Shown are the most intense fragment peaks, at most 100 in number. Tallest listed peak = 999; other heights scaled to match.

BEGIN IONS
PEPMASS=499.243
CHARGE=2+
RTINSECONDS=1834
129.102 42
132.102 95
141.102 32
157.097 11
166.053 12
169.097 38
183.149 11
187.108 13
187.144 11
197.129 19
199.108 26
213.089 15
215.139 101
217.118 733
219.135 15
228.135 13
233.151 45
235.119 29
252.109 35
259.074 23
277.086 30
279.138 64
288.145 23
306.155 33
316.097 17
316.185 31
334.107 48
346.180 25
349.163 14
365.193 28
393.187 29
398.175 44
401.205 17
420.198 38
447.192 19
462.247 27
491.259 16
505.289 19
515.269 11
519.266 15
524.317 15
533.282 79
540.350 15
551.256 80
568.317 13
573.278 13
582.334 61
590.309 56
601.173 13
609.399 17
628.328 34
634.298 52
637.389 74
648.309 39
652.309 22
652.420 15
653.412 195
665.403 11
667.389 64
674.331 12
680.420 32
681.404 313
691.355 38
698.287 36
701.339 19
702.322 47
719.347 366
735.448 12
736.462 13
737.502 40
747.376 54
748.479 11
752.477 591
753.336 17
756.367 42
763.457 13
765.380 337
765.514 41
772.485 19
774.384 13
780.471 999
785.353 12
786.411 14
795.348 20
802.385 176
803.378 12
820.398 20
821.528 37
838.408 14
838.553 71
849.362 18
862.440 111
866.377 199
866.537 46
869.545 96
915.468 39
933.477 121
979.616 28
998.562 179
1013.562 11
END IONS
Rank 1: APHNLGEM(ox)L (confidence 99%)
Chemical formula: C42H68N12O14S
Calculated monoisotopic mass: 996.4699 Da
Share of listed intensity explained: 23%
Cleavages seen: 7 of 8
From protein: Activating molecule in BECN1-regulated autophagy protein 1 (AMBRA1, Q9C0C7)
Protein's organism: Homo sapiens
Precursor neutral mass: 996.471 Da
Stretches of unproven order: A1-P2
Peak labels: y1 +L at 132.10, y2 +M(ox) at 279.14, b2 +AP at 169.10, b3 +H at 306.16, b4 +N at 420.20, b5 +L at 533.28, b6 +G at 590.31, b7 +E at 719.35, b8 +M(ox) at 866.38, y2-CH4SO at 215.14, y4-CH4SO at 401.21, y4-H2O at 447.19, y6-CH4SO at 628.33, y8-CH4SO at 862.44, b3-H2O at 288.15, b5-H2O at 515.27, b6-NH3 at 573.28, b7-H2O at 701.34, b7-NH3 at 702.32, b8-CH4SO at 802.39, b8-NH3 at 849.36, a2 at 141.10, a5 at 505.29, a7 at 691.36

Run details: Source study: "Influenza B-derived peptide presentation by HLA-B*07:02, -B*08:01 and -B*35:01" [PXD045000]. This sample is of Homo sapiens origin. Experimental condition: strain: C1R.B*07:02; material: B-lymphoblastoid cells; genotype: transfected with HLA-B*07:02; treatment: uninfected; extract: HLA class I peptides immunopurified with W6/32 antibody; fraction: pool 9. No protease was used to prepare these peptides. Acquisition was done on Q Exactive.